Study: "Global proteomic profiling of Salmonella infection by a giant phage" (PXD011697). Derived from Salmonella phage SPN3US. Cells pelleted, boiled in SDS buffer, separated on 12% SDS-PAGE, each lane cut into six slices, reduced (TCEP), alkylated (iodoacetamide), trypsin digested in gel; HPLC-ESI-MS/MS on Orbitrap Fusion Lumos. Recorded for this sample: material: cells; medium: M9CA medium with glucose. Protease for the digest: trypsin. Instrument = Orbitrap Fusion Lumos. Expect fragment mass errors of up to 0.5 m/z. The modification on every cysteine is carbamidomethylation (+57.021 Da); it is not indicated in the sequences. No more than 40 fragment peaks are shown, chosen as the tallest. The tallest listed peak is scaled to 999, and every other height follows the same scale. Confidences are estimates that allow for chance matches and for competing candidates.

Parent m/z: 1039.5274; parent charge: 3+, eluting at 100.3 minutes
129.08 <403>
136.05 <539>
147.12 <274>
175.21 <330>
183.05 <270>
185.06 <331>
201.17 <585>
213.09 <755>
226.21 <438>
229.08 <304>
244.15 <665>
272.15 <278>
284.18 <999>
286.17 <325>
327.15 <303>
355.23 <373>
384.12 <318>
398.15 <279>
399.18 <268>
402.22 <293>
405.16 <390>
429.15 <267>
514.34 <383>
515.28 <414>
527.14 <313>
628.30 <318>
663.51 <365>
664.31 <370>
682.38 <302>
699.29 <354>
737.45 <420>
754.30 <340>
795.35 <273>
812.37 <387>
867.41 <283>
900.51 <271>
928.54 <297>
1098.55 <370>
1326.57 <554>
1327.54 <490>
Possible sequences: {"QYLYDAINAENPDAVLPMGLDNAIIGTPK": "90%"}
Modifications: none
Formula: C139H218N34O45S
Explained intensity: 44%
Cleavages seen: 12 of 28
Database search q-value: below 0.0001
Neutral mass: 3115.560 Da
Order not fixed by the main ion series: Q1-L3, Y4-A6, N8-L16, P17-M18, G19-L20, D21-N22, G26-T27
Explained peaks:
y1-H2O 129.08
immonium Y 136.05
y1 147.12
y2 244.15
y8-H2O++ 398.15
y4 402.22
b3 405.16
y5 515.28
y6 628.30
y7-NH3 682.38
y7 699.29
b6 754.30
y8-H2O 795.35
b7 867.41
y9 928.54
y11 1098.55
y13 1326.57
y13 13C 1327.54